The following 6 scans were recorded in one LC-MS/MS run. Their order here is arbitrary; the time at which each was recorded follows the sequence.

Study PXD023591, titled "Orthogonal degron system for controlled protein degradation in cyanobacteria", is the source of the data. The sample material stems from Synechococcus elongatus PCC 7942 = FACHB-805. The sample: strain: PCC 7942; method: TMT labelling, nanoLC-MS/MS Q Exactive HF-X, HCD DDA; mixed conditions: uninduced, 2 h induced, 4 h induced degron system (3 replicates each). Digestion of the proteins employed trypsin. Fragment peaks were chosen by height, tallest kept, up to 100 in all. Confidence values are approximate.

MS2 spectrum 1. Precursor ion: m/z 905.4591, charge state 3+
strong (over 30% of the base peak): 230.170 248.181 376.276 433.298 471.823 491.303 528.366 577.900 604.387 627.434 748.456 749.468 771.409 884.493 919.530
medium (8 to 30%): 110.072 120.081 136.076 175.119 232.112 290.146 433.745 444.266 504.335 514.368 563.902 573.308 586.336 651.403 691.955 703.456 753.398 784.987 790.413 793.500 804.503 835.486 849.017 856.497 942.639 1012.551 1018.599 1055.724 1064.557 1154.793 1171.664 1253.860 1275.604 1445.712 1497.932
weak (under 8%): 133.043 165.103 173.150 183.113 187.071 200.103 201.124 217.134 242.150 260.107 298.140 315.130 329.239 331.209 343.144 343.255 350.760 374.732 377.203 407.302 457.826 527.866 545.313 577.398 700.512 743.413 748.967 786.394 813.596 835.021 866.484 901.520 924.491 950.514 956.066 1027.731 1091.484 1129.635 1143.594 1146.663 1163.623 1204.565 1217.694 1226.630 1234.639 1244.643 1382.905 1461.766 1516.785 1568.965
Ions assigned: 376.276 -> y_1 +K(tmt), 433.298 -> y_2 +G, 504.335 -> y_3 +A, 651.403 -> y_4 +F, 748.456 -> y_5 +P, 374.732 -> y_5++, 835.486 -> y_6 +S, 950.514 -> y_7 +D, 1064.557 -> y_8 +N, 1163.623 -> y_9 +V, 786.394 -> y_12++ +TFC(cam), 329.239 -> b_1 +(tmt)-V, 444.266 -> b_2 +D, 573.308 -> b_3 +E, 771.409 -> b_5 +PT, 884.493 -> b_6 +L, 1012.551 -> b_7 +Q, 1143.594 -> b_8 +M, 1244.643 -> b_9 +T, 753.398 -> b_5-H2O, 866.484 -> b_6-H2O, 1226.630 -> b_9-H2O, 545.313 -> a_3, 743.413 -> a_5, 856.497 -> a_6, 120.081 -> F immonium, 133.043 -> C(cam) immonium, 230.170 -> cleaved tag
Peptide candidates:
1. (tmt)-VDEPTLQMTFC(cam)VNDSPFAGK(tmt) | firm
Probably mixed in: (tmt)-LK(tmt)LEIVVEDAQVDTVIDK(tmt)/3 at m/z 905.54, with 491.303 -> y_2, 604.387 -> y_3, 700.512 -> b_2, 703.456 -> y_4, 804.503 -> y_5, 813.596 -> b_3, 919.530 -> y_6, 942.639 -> b_4, 1018.599 -> y_7, 1055.724 -> b_5, 1146.663 -> y_8, 1154.793 -> b_6, 1217.694 -> y_9, 1253.860 -> b_7, 1382.905 -> b_8, 1461.766 -> y_11, 1497.932 -> b_9, 1568.965 -> b_10
Elution time: 86.9 minutes

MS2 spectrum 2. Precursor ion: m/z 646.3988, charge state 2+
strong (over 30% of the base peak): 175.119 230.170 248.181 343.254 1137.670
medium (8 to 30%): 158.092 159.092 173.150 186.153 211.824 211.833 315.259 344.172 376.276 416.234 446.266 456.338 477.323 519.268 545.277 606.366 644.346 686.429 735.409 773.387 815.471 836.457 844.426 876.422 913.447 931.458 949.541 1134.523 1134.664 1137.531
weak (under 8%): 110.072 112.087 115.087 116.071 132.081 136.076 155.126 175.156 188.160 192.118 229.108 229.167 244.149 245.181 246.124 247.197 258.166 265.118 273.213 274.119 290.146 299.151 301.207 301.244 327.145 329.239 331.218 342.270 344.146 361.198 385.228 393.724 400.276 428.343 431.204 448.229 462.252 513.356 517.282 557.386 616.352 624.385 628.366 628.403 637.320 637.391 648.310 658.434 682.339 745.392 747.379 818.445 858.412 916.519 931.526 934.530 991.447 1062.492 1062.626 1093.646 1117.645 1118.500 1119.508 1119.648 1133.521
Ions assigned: 376.276 -> y_1 +K(tmt), 477.323 -> y_2 +T, 606.366 -> y_3 +E, 735.409 -> y_4 +E, 836.457 -> y_5 +T, 949.541 -> y_6 +I, 343.254 -> b_1 +(tmt)-L, 456.338 -> b_2 +I, 557.386 -> b_3 +T, 686.429 -> b_4 +E, 815.471 -> b_5 +E, 916.519 -> b_6 +T, 818.445 -> y_5-H2O, 931.526 -> y_6-H2O, 315.259 -> a_1, 428.343 -> a_2, 658.434 -> a_4, 637.391 -> precursor-H2O++, 230.170 -> cleaved tag
Peptide candidates:
1. (tmt)-LITEETK(tmt) | firm
Elution time: 41.1 minutes

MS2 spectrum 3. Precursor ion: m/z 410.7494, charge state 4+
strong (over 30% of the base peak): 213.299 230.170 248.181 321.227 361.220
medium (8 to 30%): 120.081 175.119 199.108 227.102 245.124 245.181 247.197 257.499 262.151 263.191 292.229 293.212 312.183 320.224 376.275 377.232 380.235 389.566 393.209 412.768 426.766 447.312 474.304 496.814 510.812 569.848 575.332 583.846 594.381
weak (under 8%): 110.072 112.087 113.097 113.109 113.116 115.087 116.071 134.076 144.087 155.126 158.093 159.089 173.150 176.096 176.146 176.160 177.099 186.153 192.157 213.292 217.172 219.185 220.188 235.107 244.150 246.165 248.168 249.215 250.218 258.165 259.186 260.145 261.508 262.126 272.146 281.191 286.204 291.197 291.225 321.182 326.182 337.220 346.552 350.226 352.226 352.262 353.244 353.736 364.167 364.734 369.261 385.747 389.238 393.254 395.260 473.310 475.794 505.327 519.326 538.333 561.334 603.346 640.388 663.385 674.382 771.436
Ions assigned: 175.119 -> y_1 +R, 262.151 -> y_2 +S, 361.220 -> y_3 +V, 474.304 -> y_4 +L, 603.346 -> y_5 +E, 674.382 -> y_6 +A, 771.436 -> y_7 +P, 385.747 -> b_4++, 257.499 -> b_4+++, 519.326 -> b_7++ +VPA, 346.552 -> b_7+++, 583.846 -> b_8++ +E, 389.566 -> b_8+++, 640.388 -> b_9++ +L, 158.093 -> y_1-NH3, 245.124 -> y_2-NH3, 377.232 -> b_4-NH3++, 426.766 -> b_5-NH3++, 510.812 -> b_7-NH3++, 575.332 -> b_8-NH3++, 112.087 -> R-NH3 immonium, 230.170 -> cleaved tag
Peptide candidates:
1. (tmt)-IRDRVPAELVSR | firm
Elution time: 29.7 minutes

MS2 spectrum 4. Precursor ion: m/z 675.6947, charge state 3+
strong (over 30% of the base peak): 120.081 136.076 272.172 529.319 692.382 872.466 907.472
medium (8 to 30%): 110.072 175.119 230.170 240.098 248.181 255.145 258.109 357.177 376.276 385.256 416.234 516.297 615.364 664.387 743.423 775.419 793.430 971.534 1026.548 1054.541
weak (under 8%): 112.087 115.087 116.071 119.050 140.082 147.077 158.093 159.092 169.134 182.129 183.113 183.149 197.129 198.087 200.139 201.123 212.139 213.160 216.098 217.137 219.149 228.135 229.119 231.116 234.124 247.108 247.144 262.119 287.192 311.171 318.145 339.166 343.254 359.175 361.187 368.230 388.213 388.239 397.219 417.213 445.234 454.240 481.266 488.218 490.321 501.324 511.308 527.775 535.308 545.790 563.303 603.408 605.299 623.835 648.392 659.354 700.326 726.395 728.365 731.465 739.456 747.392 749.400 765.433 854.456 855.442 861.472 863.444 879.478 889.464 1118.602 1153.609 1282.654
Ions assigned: 175.119 -> y_1 +R, 272.172 -> y_2 +P, 385.256 -> y_3 +L, 516.297 -> y_4 +M, 615.364 -> y_5 +V, 743.423 -> y_6 +Q, 872.466 -> y_7 +E, 971.534 -> y_8 +V, 1118.602 -> y_9 +F, 287.192 -> b_1 +(tmt)-G, 416.234 -> b_2 +E, 529.319 -> b_3 +L, 692.382 -> b_4 +Y, 793.430 -> b_5 +T, 907.472 -> b_6 +N, 1054.541 -> b_7 +F, 1153.609 -> b_8 +V, 1282.654 -> b_9 +E, 158.093 -> y_1-NH3, 255.145 -> y_2-NH3, 368.230 -> y_3-NH3, 726.395 -> y_6-NH3, 854.456 -> y_7-H2O, 855.442 -> y_7-NH3, 511.308 -> b_3-H2O, 775.419 -> b_5-H2O, 889.464 -> b_6-H2O, 388.239 -> a_2, 501.324 -> a_3, 664.387 -> a_4, 765.433 -> a_5, 879.478 -> a_6, 1026.548 -> a_7, 198.087 -> TN-H2O internal, 200.139 -> QV-CO internal, 201.123 -> VE-CO internal, 216.098 -> TN internal, 219.149 -> FV-CO internal, 228.135 -> QV internal, 229.119 -> VE internal, 231.116 -> VM internal, 234.124 -> NF-CO internal, 240.098 -> EQ-H2O internal, 247.144 -> FV internal, 258.109 -> EQ internal, 262.119 -> NF internal, 339.166 -> VEQ-H2O internal, 357.177 -> VEQ internal, 359.175 -> QVM internal, 361.187 -> NFV internal, 488.218 -> EQVM internal, 112.087 -> R-NH3 immonium, 120.081 -> F immonium, 136.076 -> Y immonium, 230.170 -> cleaved tag
Peptide candidates:
1. (tmt)-GELYTNFVEQVMLPR | firm
Elution time: 90.2 minutes

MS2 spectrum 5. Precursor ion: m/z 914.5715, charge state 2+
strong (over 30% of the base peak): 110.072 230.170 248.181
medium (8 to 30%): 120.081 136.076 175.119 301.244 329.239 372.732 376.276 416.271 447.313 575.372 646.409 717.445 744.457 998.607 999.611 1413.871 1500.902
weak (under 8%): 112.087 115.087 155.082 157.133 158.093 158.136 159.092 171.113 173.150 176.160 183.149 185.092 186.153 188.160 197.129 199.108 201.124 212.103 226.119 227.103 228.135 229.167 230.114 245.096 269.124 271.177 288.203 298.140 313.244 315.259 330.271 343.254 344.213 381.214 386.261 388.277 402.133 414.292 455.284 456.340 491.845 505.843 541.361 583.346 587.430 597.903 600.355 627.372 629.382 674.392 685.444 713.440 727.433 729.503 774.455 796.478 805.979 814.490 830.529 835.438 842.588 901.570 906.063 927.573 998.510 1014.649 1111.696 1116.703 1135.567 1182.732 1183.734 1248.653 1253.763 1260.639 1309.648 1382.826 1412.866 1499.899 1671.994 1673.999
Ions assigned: 376.276 -> y_1 +K(tmt), 447.313 -> y_2 +A, 575.372 -> y_3 +Q, 646.409 -> y_4 +A, 717.445 -> y_5 +A, 830.529 -> y_6 +I, 901.570 -> y_7 +A, 1014.649 -> y_8 +L, 1412.866 -> y_12, 1499.899 -> y_13 +S, 329.239 -> b_1 +(tmt)-V, 416.271 -> b_2 +S, 600.355 -> b_4 +PS, 713.440 -> b_5 +L, 814.490 -> b_6 +T, 927.573 -> b_7 +L, 998.607 -> b_8 +A, 1111.696 -> b_9 +I, 1182.732 -> b_10 +A, 1253.763 -> b_11 +A, 629.382 -> y_4-NH3, 796.478 -> b_6-H2O, 301.244 -> a_1, 388.277 -> a_2, 685.444 -> a_5, 906.063 -> precursor-NH3++, 583.346 -> PSLTLA internal, 230.170 -> cleaved tag, 999.611 -> b_8 isotope, 1183.734 -> b_10 isotope
Peptide candidates:
1. (tmt)-VSPSLTLAIAAQAK(tmt) | firm
Elution time: 73.1 minutes

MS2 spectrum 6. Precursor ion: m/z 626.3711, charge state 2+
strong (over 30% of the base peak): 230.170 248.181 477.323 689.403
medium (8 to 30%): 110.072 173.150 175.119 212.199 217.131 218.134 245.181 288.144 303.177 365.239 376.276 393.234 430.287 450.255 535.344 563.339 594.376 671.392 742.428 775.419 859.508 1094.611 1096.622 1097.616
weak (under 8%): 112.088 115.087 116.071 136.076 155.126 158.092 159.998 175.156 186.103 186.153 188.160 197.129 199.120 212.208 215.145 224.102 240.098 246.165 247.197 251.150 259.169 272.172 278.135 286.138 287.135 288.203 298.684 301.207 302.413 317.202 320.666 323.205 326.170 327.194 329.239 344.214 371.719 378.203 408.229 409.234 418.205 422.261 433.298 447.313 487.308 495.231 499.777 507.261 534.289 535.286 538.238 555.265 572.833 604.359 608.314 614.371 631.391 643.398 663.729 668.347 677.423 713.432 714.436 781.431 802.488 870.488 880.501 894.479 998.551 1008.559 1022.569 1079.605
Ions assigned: 376.276 -> y_1 +K(tmt), 477.323 -> y_2 +T, 689.403 -> y_4 +PD, 802.488 -> y_5 +L, 859.508 -> y_6 +G, 393.234 -> b_1 +(tmt)-Y, 450.255 -> b_2 +G, 563.339 -> b_3 +L, 775.419 -> b_5 +PD, 671.392 -> y_4-H2O, 365.239 -> a_1, 422.261 -> a_2, 535.344 -> a_3, 326.170 -> LPD internal, 136.076 -> Y immonium, 230.170 -> cleaved tag
Peptide candidates:
1. (tmt)-YGLPDTK(tmt) | firm
Elution time: 43.2 minutes